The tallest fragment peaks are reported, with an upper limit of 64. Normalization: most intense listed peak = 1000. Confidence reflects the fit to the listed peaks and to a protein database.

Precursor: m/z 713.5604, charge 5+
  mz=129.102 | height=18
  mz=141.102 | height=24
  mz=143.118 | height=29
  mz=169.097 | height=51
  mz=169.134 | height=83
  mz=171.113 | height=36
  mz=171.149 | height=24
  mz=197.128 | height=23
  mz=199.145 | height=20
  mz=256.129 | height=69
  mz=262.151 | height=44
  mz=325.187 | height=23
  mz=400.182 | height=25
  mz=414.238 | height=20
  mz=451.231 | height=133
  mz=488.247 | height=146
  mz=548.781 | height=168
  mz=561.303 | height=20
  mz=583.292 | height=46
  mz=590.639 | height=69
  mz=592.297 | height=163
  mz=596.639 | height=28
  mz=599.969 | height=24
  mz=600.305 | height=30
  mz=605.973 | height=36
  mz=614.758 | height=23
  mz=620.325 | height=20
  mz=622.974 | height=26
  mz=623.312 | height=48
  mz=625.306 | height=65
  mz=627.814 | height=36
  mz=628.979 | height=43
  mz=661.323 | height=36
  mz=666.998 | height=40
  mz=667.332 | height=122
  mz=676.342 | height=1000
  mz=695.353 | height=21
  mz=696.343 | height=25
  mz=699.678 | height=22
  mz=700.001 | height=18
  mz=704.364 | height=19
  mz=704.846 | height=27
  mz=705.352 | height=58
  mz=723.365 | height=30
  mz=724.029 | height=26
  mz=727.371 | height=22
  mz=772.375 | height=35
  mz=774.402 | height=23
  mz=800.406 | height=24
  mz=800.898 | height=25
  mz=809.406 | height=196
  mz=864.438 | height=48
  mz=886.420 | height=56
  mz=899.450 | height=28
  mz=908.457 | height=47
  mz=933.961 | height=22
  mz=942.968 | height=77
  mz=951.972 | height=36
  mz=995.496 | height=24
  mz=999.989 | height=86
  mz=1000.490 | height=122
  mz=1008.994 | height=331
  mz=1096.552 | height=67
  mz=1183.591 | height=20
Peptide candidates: {"GITAAFKPTSQHYTNPTSNPVPASPINFHPESR": "very strong, 99%"}
Mods: none; Elemental formula: C159H239N45O49; Theoretical neutral mass: 3562.7593 Da; Backbone bonds with an ion: 18 of 32; Observed mass: 3562.766 Da
Assignments:
- y12²⁺, 676.342
- b19²⁺, 1008.994
- b15²⁺, 809.406
- y9²⁺, 548.781
- y10²⁺, 592.297
- y4, 488.247
- y12³⁺, 451.231
- y12-H2O²⁺, 667.332
- b19-H2O²⁺ isotope, 1000.490
- b19-H2O²⁺, 999.989
- PV-CO internal, 169.134
- b18-H2O²⁺, 942.968
- PAS internal, 256.129
- y9, 1096.552
- y5, 625.306
- b20³⁺, 705.352
- y7, 886.420
- PA internal, 169.097
- b17²⁺, 908.457
- y10-H2O²⁺, 583.292
- y2, 262.151
- b18²⁺, 951.972
- y11²⁺, 627.814
- b2, 171.113
- b17³⁺, 605.973
- y6, 772.375
- a2, 143.118
- b17-H2O²⁺, 899.450
- b15-NH3²⁺, 800.898
- NPTS internal, 400.182
- b15-H2O²⁺, 800.406
- PA-CO internal, 141.102
- y14²⁺, 774.402
- b4-H2O, 325.187
- PV internal, 197.128
- b6, 561.303
- b5, 414.238
- y10, 1183.591
- b12²⁺, 620.325

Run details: Conditions of this sample: run type: standard. Fragmented using HCD. These are synthetic peptides, not a digest.